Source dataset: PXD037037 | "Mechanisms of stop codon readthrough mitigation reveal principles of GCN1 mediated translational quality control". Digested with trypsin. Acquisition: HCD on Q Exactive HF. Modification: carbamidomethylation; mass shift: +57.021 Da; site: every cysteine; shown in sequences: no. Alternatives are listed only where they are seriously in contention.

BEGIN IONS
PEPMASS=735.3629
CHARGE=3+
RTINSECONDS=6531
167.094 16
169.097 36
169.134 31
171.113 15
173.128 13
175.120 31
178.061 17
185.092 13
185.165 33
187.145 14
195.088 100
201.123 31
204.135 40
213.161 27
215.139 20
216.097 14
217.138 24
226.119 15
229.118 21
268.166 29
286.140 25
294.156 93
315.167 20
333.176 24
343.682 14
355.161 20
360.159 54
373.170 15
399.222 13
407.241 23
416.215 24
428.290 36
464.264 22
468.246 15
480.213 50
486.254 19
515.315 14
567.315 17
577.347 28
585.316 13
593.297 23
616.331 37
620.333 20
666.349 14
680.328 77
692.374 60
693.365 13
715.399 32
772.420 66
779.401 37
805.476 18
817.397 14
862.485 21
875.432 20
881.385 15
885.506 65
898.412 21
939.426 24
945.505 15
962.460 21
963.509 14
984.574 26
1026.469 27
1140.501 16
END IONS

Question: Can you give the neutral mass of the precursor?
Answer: Taking the proton mass 1.00728 off the m/z and then multiplying by 3 gives 2203.067 Da.

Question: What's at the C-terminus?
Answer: Lysine, written K.

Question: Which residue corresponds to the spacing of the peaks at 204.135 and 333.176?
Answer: The two peaks differ by 129.041; this matches glutamate (E), residue mass 129.043.

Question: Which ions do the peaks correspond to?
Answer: 204.135: y2 +GK; 333.176: y3 +E; 167.094: y3^2; 480.213: y4 +M[Oxidation]; 593.297: y5 +I; 680.328: y6 +S; 779.401: y7 +V; 939.426: y8 +C; 1026.469: y9 +S; 1140.501: y10 +N; 195.088: b2 +GH; 294.156: b3 +V; 407.241: b4 +I; 464.264: b5 +G; 577.347: b6 +I; 692.374: b7 +D; 862.485: b9 +LG; 315.167: y3-H2O; 416.215: y4-CH4SO; 616.331: y6-CH4SO; 715.399: y7-CH4SO; 875.432: y8-CH4SO; 962.460: y9-CH4SO; 945.505: b10-H2O; 171.113: internal IG; 173.128: internal SI-CO; 185.165: internal VI-CO; 201.123: internal SI; 213.161: internal VI; 216.097: internal TN; 229.118: internal ID; 286.140: internal GID; 399.222: internal IGID

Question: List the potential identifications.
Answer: GHVIGIDLGTTNSCVSIM[Oxidation]EGK (confidence 0.99)

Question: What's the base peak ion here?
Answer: m/z 195.088 represents b2, namely the first 2 residues (GH), charge 1+.

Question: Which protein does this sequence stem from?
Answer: Heat shock protein hsp-6 (hsp-6, P11141, Caenorhabditis elegans), residues 31 to 51.